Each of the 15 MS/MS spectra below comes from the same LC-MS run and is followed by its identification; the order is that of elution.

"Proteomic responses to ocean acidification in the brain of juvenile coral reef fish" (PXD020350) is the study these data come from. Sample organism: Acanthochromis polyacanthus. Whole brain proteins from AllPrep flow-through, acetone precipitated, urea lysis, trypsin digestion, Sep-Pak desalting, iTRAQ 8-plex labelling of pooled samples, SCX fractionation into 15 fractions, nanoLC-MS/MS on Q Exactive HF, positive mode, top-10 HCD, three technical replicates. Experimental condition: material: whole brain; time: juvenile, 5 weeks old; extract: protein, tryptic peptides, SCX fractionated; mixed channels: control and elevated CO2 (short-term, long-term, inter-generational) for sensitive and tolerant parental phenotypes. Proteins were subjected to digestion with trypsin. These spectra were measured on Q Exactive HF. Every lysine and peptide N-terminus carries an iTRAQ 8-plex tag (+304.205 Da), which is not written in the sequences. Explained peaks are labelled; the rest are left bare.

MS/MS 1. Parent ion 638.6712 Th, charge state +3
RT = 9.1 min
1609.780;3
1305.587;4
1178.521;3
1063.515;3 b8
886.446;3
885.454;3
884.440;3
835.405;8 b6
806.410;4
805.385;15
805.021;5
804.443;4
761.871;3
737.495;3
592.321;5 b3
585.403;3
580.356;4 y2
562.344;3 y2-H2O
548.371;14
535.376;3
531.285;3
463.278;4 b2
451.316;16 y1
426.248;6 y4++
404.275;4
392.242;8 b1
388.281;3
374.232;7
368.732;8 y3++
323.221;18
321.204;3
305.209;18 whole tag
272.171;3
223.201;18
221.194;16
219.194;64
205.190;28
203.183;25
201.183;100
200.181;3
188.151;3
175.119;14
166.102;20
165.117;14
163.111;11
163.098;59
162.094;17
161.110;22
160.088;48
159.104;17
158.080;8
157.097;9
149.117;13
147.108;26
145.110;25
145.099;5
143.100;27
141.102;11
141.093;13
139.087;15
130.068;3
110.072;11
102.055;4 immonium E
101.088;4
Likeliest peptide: SAEGGEVEDREK
P(correct): 0.90
Not ruled out: -
PTMs: only the fixed ones; Monoisotopic mass: 1912.9952 Da; Explained intensity: 10%; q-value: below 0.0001; Protein's organism: Acanthochromis polyacanthus

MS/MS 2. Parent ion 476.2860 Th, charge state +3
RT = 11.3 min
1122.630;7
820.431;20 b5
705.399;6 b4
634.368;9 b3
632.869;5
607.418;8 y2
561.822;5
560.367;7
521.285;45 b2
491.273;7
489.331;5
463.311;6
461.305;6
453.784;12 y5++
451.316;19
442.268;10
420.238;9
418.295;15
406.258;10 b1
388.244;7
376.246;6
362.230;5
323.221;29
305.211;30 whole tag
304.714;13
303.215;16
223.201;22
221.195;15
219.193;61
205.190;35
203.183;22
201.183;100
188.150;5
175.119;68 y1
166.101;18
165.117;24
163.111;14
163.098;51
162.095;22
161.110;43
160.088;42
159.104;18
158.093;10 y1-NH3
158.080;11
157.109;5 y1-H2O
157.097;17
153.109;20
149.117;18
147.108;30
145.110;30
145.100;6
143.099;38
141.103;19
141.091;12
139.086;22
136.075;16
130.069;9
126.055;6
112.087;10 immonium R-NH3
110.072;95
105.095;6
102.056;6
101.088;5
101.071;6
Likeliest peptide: TDLADKR
P(correct): 0.99
Not ruled out: -
PTMs: only the fixed ones; Monoisotopic mass: 1425.8401 Da; Explained intensity: 18%; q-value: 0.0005

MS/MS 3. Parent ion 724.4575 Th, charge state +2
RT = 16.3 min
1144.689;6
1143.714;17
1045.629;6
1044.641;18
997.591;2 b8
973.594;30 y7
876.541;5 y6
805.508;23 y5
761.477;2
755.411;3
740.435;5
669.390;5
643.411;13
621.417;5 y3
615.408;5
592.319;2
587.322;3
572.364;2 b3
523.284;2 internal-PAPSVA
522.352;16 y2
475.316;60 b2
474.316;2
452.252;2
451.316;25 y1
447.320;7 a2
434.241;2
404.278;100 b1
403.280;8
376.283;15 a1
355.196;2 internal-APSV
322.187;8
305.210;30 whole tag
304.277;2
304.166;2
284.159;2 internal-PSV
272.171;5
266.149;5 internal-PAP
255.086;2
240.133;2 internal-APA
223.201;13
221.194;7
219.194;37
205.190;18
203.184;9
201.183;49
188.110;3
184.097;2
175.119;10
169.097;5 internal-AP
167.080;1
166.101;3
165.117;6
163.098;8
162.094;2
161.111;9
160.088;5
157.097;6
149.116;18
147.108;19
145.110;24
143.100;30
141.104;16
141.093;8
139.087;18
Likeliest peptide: VAPAPSVAK
P(correct): 0.99
Not ruled out: -
PTMs: only the fixed ones; Monoisotopic mass: 1446.9020 Da; Explained intensity: 44%; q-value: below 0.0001; Protein's organism: Acanthochromis polyacanthus

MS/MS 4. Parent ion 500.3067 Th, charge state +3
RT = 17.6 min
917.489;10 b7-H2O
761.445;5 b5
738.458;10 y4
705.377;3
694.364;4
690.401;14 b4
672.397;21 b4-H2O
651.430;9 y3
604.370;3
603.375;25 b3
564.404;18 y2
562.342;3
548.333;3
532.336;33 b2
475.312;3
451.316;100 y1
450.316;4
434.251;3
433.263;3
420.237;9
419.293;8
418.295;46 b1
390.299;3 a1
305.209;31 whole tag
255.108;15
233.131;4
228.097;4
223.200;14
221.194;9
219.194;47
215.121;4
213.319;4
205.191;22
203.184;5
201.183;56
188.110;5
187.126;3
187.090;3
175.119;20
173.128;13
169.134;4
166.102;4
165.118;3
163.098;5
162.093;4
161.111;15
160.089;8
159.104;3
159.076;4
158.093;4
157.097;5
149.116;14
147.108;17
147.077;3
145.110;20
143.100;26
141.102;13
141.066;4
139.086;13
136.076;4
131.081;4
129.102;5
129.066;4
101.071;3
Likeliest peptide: INASASSLK
P(correct): 0.99
Not ruled out: -
PTMs: only the fixed ones; Monoisotopic mass: 1497.8976 Da; Explained intensity: 41%; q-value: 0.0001; Protein's organism: Acanthochromis polyacanthus

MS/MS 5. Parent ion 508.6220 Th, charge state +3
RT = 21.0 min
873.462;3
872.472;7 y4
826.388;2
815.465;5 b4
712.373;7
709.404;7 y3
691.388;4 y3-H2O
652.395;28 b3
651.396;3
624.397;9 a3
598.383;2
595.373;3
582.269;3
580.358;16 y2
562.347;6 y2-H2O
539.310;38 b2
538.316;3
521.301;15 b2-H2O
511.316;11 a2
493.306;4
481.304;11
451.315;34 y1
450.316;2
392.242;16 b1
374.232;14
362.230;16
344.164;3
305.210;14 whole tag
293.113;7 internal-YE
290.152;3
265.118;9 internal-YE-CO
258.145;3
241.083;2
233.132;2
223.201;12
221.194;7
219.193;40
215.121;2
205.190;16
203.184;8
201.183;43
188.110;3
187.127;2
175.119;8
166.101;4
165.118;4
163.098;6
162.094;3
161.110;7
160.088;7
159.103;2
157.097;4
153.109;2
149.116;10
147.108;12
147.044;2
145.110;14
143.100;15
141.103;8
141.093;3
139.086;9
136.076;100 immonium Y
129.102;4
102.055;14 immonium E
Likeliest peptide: SFIYEEK
P(correct): 0.99
Not ruled out: -
PTMs: only the fixed ones; Monoisotopic mass: 1522.8493 Da; Explained intensity: 50%; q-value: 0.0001; Protein's organism: Acanthochromis polyacanthus

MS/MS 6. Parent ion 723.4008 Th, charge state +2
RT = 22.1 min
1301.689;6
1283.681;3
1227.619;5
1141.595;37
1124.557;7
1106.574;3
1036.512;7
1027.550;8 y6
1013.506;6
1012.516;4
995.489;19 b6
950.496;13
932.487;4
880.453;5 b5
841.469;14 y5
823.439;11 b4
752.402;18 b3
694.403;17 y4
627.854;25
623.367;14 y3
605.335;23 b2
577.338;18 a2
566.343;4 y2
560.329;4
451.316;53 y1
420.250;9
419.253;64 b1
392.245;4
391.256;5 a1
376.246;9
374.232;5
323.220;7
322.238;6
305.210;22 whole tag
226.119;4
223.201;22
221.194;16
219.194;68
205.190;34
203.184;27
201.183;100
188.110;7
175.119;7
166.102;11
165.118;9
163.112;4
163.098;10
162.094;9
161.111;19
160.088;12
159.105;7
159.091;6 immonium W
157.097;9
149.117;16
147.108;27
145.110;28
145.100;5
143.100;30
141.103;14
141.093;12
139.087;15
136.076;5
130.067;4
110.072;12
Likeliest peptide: NWFAGDK
P(correct): 0.99
Not ruled out: -
PTMs: only the fixed ones; Monoisotopic mass: 1444.7924 Da; Explained intensity: 30%; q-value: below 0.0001; Protein's organism: Acanthochromis polyacanthus

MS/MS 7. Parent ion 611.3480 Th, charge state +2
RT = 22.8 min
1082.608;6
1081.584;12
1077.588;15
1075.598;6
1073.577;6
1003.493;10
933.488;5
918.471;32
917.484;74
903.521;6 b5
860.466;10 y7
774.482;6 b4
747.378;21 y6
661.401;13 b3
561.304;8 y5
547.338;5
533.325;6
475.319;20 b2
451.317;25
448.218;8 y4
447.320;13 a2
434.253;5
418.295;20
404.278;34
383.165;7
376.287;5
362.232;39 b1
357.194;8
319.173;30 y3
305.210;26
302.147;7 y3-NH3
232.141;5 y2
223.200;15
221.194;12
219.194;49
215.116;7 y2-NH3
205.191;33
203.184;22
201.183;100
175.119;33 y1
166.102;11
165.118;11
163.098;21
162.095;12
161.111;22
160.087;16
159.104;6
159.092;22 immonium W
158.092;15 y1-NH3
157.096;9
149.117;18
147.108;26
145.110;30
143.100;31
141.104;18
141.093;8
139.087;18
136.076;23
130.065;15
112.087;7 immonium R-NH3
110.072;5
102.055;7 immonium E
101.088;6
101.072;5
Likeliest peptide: GIWLESGR
P(correct): 0.99
Not ruled out: -
PTMs: only the fixed ones; Monoisotopic mass: 1220.6820 Da; Explained intensity: 25%; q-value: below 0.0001

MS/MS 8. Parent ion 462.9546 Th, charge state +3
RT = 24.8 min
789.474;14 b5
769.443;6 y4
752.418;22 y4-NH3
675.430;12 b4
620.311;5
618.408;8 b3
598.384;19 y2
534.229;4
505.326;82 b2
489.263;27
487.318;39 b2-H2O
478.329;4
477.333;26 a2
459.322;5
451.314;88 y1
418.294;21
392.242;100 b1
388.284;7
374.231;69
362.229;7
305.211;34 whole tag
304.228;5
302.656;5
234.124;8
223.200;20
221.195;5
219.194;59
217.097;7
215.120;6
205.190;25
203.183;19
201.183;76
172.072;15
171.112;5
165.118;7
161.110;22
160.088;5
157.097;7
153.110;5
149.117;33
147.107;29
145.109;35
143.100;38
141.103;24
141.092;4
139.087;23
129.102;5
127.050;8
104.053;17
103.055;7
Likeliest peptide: SILGNFK
P(correct): 0.99
Not ruled out: -
PTMs: only the fixed ones; Monoisotopic mass: 1385.8492 Da; Explained intensity: 40%; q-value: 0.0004; Protein's organism: Acanthochromis polyacanthus

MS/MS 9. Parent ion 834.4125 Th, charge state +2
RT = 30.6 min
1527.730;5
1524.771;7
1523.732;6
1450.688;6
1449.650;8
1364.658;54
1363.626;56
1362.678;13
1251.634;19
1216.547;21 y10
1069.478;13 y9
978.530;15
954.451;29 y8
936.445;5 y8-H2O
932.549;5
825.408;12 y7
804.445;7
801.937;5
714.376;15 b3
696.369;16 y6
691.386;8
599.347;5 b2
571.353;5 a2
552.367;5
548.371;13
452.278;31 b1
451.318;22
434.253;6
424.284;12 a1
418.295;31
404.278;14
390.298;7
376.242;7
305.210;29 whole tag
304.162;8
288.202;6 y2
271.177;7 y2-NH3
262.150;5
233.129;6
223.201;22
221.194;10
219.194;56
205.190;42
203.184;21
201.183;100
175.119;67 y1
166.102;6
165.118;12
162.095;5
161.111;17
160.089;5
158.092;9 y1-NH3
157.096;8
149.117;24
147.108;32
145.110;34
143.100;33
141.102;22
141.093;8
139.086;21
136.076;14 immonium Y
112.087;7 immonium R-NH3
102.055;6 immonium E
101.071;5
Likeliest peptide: FFDEESYSALR
P(correct): 0.99
Not ruled out: -
PTMs: only the fixed ones; Monoisotopic mass: 1666.8146 Da; Explained intensity: 27%; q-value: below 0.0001

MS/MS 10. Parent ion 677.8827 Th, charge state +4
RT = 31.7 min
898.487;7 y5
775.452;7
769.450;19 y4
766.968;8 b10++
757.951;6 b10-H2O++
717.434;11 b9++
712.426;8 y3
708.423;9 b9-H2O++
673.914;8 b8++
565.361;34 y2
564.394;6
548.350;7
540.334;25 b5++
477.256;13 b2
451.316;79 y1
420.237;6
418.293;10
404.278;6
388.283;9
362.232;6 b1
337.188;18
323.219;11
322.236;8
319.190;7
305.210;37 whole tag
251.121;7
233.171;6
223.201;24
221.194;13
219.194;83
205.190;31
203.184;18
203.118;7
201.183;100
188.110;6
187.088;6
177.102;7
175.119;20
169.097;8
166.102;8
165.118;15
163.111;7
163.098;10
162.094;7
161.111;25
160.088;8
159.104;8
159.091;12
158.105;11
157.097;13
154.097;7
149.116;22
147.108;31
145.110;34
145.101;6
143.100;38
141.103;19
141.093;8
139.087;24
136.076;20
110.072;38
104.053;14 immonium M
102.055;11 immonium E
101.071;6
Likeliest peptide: GDLGKPAVSVFMEGFNK
P(correct): 0.99
Not ruled out: -
PTMs: only the fixed ones; Monoisotopic mass: 2707.5135 Da; Explained intensity: 27%; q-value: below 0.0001; Protein's organism: Acanthochromis polyacanthus

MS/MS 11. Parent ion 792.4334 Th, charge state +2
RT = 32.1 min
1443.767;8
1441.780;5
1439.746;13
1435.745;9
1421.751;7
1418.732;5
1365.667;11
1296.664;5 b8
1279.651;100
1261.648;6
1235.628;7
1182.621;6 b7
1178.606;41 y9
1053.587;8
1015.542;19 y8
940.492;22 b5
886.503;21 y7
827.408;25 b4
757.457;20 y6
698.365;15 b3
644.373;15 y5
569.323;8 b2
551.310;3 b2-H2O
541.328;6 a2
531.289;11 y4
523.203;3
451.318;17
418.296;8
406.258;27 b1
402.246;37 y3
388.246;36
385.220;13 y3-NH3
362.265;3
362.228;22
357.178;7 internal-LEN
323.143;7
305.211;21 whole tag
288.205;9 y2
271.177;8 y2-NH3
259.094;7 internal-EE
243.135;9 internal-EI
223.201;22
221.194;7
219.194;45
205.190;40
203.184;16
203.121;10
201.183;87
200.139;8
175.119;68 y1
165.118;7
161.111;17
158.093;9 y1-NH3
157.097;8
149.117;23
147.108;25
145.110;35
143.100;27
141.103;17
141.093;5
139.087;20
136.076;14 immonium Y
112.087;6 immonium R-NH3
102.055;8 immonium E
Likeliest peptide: TYEEILENIR
P(correct): 0.99
Not ruled out: -
PTMs: only the fixed ones; Monoisotopic mass: 1582.8509 Da; Explained intensity: 40%; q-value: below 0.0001

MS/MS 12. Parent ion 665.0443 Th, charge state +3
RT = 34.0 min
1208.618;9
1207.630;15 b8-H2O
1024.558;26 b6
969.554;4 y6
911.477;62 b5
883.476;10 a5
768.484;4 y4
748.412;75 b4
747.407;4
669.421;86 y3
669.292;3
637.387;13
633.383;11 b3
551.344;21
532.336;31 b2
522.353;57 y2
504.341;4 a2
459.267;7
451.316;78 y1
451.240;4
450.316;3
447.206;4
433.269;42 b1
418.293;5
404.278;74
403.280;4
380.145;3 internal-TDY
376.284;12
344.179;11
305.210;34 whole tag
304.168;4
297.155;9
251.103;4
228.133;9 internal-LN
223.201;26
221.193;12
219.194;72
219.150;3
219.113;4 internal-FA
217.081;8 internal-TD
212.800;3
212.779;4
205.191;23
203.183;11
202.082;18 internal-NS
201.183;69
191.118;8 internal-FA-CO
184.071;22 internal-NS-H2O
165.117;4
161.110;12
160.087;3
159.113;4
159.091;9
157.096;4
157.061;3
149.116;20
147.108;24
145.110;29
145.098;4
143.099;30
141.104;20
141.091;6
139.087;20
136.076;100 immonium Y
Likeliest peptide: QVTDYLNSVFAK
P(correct): 0.99
Not ruled out: -
PTMs: only the fixed ones; Monoisotopic mass: 1992.1142 Da; Explained intensity: 54%; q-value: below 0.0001; Protein's organism: Acanthochromis polyacanthus

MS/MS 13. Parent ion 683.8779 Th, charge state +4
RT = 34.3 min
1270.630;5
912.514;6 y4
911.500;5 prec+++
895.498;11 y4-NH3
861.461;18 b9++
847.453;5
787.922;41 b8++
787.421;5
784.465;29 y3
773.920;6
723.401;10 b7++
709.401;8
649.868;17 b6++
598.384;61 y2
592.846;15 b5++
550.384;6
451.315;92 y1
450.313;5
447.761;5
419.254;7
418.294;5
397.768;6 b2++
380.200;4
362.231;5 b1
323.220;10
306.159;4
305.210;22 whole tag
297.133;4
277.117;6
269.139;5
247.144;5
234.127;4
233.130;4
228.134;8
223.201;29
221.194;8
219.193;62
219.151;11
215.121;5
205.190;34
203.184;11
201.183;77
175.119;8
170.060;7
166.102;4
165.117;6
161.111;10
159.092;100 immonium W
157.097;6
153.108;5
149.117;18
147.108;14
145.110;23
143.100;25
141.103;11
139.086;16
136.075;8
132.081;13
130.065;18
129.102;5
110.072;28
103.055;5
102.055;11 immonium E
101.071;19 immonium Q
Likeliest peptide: GKFQDNFEFVQWFK
P(correct): 0.99
Not ruled out: -
PTMs: only the fixed ones; Monoisotopic mass: 2731.4890 Da; Explained intensity: 45%; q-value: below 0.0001

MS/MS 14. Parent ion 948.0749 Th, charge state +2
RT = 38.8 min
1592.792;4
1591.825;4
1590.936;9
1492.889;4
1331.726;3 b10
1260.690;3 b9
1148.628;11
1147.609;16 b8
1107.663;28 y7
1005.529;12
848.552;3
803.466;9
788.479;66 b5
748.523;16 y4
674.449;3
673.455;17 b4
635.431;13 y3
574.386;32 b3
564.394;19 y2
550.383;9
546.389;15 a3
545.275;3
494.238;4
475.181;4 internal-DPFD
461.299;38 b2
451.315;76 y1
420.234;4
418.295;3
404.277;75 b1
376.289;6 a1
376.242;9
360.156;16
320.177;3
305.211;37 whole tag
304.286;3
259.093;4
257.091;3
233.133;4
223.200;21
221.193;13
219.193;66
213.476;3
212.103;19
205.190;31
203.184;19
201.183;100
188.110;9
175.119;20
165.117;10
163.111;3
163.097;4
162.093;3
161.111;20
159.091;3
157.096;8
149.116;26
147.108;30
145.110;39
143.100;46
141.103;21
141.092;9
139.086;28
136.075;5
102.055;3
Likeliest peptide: VGIVDPFDLALK
P(correct): 0.99
Not ruled out: -
PTMs: only the fixed ones; Monoisotopic mass: 1894.1389 Da; Explained intensity: 41%; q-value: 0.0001; Protein's organism: Acanthochromis polyacanthus

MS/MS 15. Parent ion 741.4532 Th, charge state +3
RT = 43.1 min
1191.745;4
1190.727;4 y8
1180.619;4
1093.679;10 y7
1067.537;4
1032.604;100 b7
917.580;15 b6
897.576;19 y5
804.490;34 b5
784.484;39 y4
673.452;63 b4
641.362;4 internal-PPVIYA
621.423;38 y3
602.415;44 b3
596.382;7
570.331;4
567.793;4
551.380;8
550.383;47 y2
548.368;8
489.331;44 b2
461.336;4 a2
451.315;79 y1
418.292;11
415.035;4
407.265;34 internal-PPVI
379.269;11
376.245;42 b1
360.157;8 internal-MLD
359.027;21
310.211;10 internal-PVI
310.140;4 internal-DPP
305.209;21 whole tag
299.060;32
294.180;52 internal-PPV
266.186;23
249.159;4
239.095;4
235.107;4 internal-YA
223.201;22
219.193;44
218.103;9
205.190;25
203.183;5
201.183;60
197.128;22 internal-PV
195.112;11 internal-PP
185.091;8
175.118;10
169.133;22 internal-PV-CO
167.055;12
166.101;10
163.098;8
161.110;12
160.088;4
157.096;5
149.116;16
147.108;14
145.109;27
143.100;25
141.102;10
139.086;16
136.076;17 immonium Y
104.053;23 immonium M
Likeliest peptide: AILAMLDPPVIYAVK
P(correct): 0.99
Not ruled out: -
PTMs: only the fixed ones; Monoisotopic mass: 2221.3370 Da; Explained intensity: 62%; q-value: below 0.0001; Protein's organism: Acanthochromis polyacanthus